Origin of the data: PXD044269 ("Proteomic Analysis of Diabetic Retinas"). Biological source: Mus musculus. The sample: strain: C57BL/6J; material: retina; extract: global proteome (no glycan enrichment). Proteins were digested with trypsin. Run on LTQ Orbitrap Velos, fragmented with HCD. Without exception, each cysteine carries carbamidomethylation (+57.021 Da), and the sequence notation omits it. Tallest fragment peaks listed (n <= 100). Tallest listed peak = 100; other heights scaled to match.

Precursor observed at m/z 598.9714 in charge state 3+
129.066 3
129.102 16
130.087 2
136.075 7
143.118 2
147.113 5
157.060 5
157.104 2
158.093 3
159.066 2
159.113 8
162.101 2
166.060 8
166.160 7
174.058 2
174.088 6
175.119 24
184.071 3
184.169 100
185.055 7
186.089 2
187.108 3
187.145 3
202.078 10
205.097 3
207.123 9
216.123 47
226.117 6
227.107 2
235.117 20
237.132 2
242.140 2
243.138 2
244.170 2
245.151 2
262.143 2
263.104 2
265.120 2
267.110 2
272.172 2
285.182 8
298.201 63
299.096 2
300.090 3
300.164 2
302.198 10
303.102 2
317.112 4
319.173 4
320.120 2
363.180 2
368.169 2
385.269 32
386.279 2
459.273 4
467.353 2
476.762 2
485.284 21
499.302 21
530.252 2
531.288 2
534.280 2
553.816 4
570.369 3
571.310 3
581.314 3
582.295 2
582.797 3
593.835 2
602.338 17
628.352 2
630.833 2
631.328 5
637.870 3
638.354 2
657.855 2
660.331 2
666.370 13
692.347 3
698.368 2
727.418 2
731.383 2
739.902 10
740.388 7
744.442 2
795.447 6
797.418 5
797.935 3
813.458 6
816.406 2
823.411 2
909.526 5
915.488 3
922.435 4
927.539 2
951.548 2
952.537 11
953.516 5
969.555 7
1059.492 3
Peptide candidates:
1. NSDFGAPHPQVQSVRR (very strong, 99%)
Mods: none; Error: +0.1 ppm; Cleavages seen: 9 of 15; Organism: Mus musculus; Measured neutral mass: 1793.892 Da; Order not shown by the fragments: N1-S2, P9-Q10, V11-R15
Identified fragments: y1 175.12, y6 744.44, y8 969.56, y8^2+ 485.28, y9^2+ 553.82, y10^2+ 602.34, y11^2+ 637.87, y12^2+ 666.37, y13^2+ 739.90, y14^2+ 797.42, b3 317.11, y1-NH3 158.09, y4-H2O 499.30, y5-NH3 628.35, y6-NH3 727.42, y8-H2O 951.55, y8-NH3 952.54, y8-NH3^2+ 476.76, y10-NH3^2+ 593.84, y12-NH3^2+ 657.86, y13-NH3^2+ 731.38, b2-H2O 184.07, b2-NH3 185.06, b3-H2O 299.10, a2 174.09, int. GAP 226.12, int. HPQ 363.18